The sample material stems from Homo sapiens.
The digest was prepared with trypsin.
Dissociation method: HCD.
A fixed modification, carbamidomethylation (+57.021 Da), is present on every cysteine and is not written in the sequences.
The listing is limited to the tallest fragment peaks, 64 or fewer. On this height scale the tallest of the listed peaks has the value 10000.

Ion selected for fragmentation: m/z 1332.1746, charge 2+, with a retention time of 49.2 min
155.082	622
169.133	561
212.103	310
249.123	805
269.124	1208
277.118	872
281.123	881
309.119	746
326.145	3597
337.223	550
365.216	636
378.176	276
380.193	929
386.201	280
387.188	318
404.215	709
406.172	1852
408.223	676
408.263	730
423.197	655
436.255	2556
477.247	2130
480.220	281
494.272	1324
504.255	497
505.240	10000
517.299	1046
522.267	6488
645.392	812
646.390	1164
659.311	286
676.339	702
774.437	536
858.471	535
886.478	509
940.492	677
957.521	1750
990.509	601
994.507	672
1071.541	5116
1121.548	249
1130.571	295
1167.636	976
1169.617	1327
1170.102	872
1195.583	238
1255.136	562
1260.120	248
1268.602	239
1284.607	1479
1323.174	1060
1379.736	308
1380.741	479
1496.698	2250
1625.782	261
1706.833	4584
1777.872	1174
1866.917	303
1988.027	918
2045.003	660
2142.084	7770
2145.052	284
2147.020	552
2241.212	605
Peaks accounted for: b6-NH3 (505.240) | y19 (2142.084) | b6 (522.267) | y19^2+ (1071.541) | y14 (1706.833) | b4 (326.145) | int. PGPLA (436.255) | y12 (1496.698) | b5-NH3 (406.172) | b11 (957.521) | y10 (1284.607) | y21^2+ (1169.617) | a6 (494.272) | int. PGN (269.124) | y15 (1777.872) | precursor-H2O^2+ (1323.174) | y4 (517.299) | b13 (1167.636) | y17 (1988.027) | y5 (645.392) | b4-NH3 (309.119) | y3 (404.215) | b8 (676.339) | b11-NH3 (940.492) | int. NPVP (408.223) | y17^2+ (994.507) | y18 (2045.003) | b5 (423.197) | int. PGPL (365.216) | b2 (155.082) | y8 (990.509) | y23^2+ (1255.136) | b21 (2147.020) | y6 (774.437) | b10 (886.478) | b6-H2O (504.255) | b15 isotope (1380.741) | y3-NH3 (387.188) | b3 (212.103) | b15 (1379.736) | b22^2+ (1130.571) | b8-NH3 (659.311) | y3-H2O (386.201) | y9 (1121.548)
Best match: GPGNPVPGPLAPLPDYMSEEKLQEK
P(correct): 99%
Close rivals: none
Calculated monoisotopic mass: 2662.3313 Da
Intensity explained: 85%
Bond coverage: 17 of 24
Protein match: Pre-mRNA-processing-splicing factor 8 (PRPF8, Q6P2Q9)
Location: 9-33
Species: Homo sapiens
Order not shown by the fragments: G1-P2, P9-L10, P12-L13, P14-D15, S18-E19, Q23-K25